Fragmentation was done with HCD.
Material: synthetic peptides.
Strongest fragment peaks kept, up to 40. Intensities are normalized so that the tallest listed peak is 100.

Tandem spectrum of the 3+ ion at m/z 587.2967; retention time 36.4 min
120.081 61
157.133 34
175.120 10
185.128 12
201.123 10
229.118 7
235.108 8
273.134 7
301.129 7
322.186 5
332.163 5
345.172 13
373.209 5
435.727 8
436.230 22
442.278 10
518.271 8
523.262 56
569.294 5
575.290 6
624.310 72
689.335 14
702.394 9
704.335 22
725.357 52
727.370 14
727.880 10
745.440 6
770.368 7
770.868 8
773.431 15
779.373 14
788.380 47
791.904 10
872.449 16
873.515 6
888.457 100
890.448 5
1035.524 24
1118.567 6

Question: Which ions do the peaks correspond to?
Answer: 175.120 (y_1 +R); 322.186 (y_2 +F); 436.230 (y_3 +N); 523.262 (y_4 +S); 624.310 (y_5 +T); 725.357 (y_6 +T); 788.380 (y_13^2); 185.128 (b_2 +AL); 442.278 (b_4 +TR); 702.394 (b_6 +PY); 773.431 (b_7 +A); 888.457 (b_8 +D); 1035.524 (b_9 +F); 518.271 (b_9^2); 779.373 (y_13-H2O^2); 435.727 (b_8-H2O^2); 1118.567 (b_10-H2O); 157.133 (a_2); 745.440 (a_7); 235.108 (internal YA); 332.163 (internal PYA); 120.081 (imm(F))

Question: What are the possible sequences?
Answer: ALTRPYADFTTSNFR 0.99

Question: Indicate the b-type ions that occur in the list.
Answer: b2, b4, b6, b7, b8 and b9.

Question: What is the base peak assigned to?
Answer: The peak at m/z 888.457 is assigned to b_8, which represents the first 8 residues (ALTRPYAD), charge 1+.

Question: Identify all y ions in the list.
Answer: y1, y2, y3, y4, y5, y6 and y13.